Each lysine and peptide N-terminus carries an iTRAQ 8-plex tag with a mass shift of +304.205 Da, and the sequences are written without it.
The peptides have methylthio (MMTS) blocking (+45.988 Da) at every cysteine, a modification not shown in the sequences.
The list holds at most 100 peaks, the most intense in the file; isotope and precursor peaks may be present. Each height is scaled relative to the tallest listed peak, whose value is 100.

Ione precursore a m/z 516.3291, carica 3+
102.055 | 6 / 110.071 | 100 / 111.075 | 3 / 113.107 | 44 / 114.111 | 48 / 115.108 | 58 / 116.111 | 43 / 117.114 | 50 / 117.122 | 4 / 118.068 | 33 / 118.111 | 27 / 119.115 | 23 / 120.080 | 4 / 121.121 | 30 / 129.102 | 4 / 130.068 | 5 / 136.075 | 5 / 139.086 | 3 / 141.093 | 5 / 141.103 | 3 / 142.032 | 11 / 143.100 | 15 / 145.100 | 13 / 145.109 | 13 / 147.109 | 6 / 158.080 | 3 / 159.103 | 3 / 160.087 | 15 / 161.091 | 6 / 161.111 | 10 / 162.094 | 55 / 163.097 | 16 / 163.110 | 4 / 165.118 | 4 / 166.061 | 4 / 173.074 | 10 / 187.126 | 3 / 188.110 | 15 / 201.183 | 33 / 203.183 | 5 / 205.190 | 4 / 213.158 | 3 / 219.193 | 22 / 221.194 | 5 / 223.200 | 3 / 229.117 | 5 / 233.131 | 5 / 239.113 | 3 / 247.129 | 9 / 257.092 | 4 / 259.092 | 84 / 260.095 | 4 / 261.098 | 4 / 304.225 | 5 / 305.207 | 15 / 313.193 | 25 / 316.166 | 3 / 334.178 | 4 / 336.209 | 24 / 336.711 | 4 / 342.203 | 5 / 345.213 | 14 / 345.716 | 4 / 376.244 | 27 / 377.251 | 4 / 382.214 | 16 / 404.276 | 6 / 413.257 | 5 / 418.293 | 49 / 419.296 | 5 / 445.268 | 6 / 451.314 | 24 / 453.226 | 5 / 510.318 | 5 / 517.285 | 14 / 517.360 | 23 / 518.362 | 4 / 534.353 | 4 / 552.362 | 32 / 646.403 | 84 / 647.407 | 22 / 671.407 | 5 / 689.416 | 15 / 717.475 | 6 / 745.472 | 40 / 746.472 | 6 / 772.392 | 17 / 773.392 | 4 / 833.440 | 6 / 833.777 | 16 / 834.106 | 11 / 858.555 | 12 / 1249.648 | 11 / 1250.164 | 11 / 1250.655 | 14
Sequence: LVEVIHTK - 99%
Modifications: only the fixed ones
Formula: C57[13C]14H123N17[15N]2O18
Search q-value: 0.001
Neutral mass: 1545.965 Da
Residues the ladder does not order: V2-E3
Labelled peaks:
102.06 imm. E
110.07 imm. H
111.08 imm. H iso1
113.11 reporter ion
114.11 reporter ion
115.11 reporter ion
116.11 reporter ion
117.11 reporter ion
117.12 reporter ion
118.11 reporter ion
119.12 reporter ion
121.12 reporter ion
213.16 internal-VI
229.12 internal-VE
239.11 internal-HT
305.21 tag ion
336.21 y3-H2O 2+
336.71 y3-H2O 2+ iso1
345.21 y3 2+
345.72 y3 2+ iso1
418.29 b1
419.30 b1 iso1
451.31 y1
510.32 precursor-H2O 3+
534.35 y2-H2O
552.36 y2
646.40 b3
647.41 b3 iso1
671.41 y3-H2O
689.42 y3
717.48 a4
745.47 b4
746.47 b4 iso1
858.56 b5

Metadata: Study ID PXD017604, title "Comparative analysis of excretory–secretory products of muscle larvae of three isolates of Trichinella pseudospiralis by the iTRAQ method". Species of origin: Trichinella pseudospiralis. Excretory-secretory products of muscle larvae from three geographic isolates of Trichinella pseudospiralis (Russia, USA, Australia) were compared by iTRAQ-based quantitative proteomics. Each isolate was labelled with two iTRAQ channels, and all six were pooled, so every run holds all isolates. Sample conditions: material: excretory-secretory products of muscle larvae; time: muscle larva stage; isolates mixed: USA, Australia, Russia (2 channels each). The proteins had been digested by trypsin. Acquisition was done on Q Exactive.